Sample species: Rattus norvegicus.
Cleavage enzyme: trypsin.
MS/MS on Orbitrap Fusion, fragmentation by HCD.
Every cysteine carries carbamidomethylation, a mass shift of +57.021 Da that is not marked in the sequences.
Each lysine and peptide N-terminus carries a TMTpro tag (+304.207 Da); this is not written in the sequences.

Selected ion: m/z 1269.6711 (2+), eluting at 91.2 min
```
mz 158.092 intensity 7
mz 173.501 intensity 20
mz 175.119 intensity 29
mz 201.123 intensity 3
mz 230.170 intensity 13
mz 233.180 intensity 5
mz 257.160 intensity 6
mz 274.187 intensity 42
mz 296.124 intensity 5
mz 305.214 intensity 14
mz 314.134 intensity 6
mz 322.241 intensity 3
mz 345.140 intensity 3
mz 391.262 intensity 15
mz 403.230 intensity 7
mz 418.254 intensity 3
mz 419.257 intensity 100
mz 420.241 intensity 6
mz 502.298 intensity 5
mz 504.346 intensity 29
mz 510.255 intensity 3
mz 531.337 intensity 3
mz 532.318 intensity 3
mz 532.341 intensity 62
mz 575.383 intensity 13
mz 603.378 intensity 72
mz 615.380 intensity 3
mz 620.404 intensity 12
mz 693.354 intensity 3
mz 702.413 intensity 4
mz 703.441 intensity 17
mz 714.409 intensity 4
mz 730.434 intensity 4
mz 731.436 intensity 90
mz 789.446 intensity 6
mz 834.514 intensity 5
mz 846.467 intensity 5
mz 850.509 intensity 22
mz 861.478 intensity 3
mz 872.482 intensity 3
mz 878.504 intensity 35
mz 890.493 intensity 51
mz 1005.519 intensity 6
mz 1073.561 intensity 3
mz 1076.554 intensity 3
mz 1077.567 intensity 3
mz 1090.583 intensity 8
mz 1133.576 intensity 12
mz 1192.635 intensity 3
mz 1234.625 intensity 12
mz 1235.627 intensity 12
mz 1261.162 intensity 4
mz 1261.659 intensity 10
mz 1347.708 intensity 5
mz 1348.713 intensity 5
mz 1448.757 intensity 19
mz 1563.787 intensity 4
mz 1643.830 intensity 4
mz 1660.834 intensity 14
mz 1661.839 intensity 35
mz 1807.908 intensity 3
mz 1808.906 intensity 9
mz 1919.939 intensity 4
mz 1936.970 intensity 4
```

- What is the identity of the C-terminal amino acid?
  Arginine (R).

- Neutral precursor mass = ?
  2537.328 Da, calculated as (m/z − 1.00728) × 2.

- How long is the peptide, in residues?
  A total of 21 residues.

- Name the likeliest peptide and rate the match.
  NLAQFPDTITGADTSSLVEVR
Match probability: 0.99

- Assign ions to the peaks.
  158.092: y1-NH3
175.119: y1
201.123: internal SL
257.160: y2-NH3
274.187: y2
296.124: internal PDT-H2O
305.214: intact tag
314.134: internal PDT
345.140: internal TGAD
391.262: a1
403.230: y3
419.257: b1
502.298: y4
504.346: a2
532.341: b2
575.383: a3
603.378: b3
615.380: y5
702.413: y6
703.441: a4
714.409: b4-NH3
731.436: b4
789.446: y7
850.509: a5
861.478: b5-NH3
872.482: y8-H2O
878.504: b5
890.493: y8
1005.519: y9
1073.561: b7-NH3
1076.554: y10
1077.567: y10 isotope
1090.583: b7
1133.576: y11
1234.625: y12
1235.627: y12 isotope
1261.162: prec-NH3++
1261.659: prec-NH3++ isotope
1347.708: y13
1348.713: y13 isotope
1448.757: y14
1563.787: y15
1660.834: y16
1807.908: y17

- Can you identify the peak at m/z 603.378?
  The ion at m/z 603.378 is b3, corresponding to the first 3 residues (NLA), charge 1+.